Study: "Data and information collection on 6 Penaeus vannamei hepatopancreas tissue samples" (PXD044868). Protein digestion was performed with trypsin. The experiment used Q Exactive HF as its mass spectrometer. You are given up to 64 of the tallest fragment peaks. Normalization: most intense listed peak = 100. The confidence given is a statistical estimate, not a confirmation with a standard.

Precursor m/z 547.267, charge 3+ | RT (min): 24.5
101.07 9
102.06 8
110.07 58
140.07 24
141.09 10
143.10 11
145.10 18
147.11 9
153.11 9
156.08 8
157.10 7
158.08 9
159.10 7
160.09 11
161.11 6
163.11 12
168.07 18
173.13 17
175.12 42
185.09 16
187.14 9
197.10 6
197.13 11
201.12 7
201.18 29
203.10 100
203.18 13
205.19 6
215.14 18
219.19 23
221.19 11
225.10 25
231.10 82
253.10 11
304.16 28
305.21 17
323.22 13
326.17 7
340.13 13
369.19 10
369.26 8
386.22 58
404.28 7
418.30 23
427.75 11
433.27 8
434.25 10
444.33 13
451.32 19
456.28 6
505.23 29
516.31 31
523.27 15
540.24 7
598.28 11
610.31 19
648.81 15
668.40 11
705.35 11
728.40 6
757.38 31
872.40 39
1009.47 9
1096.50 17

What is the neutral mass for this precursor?
1638.779 Da, the result of (m/z minus 1.00728) times 3.

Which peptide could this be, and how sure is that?
TELTVSHDFSHPNR (confidence 0.99)

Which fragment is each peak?
| m/z | ion |
|---|---|
| 102.06 | immonium E |
| 110.07 | immonium H |
| 173.13 | int. TV-CO |
| 175.12 | y1 |
| 187.14 | int. LT-CO |
| 197.10 | int. SH-CO |
| 197.13 | int. LT-H2O |
| 201.12 | int. TV |
| 203.10 | a2 |
| 215.14 | int. LT |
| 225.10 | int. SH |
| 231.10 | b2 |
| 326.17 | b3-H2O |
| 340.13 | int. SHD |
| 369.19 | y3-NH3 |
| 386.22 | y3 |
| 505.23 | y8++ |
| 523.27 | y4 |
| 540.24 | y9-NH3++ |
| 598.28 | y10++ |
| 610.31 | y5 |
| 648.81 | y11++ |
| 705.35 | y12++ |
| 757.38 | y6 |
| 872.40 | y7 |
| 1009.47 | y8 |
| 1096.50 | y9 |